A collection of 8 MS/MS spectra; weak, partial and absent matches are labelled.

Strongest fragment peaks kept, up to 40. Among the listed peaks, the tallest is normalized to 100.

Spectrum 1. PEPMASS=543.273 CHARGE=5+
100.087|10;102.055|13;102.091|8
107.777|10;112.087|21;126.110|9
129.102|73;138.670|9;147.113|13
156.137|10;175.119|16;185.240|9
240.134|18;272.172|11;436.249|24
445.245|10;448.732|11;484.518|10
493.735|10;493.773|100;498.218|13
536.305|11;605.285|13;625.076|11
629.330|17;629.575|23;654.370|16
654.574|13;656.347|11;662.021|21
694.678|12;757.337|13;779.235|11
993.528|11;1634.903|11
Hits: unknown

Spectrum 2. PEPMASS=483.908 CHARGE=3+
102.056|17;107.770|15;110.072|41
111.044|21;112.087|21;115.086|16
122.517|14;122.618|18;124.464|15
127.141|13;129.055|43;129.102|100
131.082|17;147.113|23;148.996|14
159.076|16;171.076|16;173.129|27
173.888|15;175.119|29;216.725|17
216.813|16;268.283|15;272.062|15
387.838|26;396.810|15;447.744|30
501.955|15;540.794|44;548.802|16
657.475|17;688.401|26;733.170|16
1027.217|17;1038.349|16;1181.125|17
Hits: unidentified

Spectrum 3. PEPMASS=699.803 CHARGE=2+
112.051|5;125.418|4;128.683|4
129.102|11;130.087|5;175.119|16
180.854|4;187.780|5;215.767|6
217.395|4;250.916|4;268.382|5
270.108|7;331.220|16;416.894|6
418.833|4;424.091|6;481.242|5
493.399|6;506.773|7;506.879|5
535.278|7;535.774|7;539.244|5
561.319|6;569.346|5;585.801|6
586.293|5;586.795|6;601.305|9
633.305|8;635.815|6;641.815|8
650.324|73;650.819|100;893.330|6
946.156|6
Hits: no confident match

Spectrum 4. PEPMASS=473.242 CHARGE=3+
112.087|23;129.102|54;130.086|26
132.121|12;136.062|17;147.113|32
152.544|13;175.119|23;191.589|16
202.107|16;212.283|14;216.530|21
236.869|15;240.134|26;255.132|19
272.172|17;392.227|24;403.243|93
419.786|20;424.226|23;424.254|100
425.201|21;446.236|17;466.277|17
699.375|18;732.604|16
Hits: none found

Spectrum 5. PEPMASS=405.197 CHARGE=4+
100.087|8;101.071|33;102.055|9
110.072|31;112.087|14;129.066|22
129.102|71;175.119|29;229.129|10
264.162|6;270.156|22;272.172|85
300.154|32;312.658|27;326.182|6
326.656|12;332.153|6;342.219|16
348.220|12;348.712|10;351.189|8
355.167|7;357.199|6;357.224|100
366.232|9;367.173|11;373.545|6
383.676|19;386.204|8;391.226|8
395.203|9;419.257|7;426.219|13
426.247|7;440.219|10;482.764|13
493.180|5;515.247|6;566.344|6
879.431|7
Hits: unassigned

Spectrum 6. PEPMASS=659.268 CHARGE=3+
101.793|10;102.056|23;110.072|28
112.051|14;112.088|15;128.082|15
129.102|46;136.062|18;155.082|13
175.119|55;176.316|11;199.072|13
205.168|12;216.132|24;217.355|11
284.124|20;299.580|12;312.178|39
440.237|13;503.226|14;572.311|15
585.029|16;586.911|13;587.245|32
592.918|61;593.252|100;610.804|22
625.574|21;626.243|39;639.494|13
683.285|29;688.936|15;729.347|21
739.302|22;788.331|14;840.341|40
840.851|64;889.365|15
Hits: not identified

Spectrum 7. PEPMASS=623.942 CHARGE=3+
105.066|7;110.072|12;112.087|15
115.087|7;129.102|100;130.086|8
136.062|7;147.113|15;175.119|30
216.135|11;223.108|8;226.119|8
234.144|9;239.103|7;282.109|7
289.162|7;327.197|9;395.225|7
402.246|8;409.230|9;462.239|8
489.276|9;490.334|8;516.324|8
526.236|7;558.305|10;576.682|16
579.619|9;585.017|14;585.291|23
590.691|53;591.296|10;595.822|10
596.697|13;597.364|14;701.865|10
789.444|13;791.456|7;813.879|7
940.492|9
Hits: unknown

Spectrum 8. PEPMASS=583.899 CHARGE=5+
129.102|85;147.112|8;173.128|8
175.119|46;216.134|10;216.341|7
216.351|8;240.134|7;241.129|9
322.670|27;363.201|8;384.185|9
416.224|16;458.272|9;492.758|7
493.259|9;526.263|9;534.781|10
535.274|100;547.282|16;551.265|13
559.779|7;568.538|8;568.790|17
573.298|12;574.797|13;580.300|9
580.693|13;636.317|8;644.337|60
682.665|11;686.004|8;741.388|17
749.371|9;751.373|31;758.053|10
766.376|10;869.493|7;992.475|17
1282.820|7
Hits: unknown

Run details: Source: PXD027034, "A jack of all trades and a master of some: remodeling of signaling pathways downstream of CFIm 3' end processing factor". The sample was sourced from Homo sapiens. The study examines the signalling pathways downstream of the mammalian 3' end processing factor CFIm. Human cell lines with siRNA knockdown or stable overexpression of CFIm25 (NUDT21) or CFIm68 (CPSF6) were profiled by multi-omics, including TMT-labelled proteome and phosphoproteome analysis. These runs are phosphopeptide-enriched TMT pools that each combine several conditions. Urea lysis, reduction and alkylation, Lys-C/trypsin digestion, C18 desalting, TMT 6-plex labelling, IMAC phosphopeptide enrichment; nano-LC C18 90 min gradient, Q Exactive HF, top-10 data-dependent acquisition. Measured on Q Exactive HF.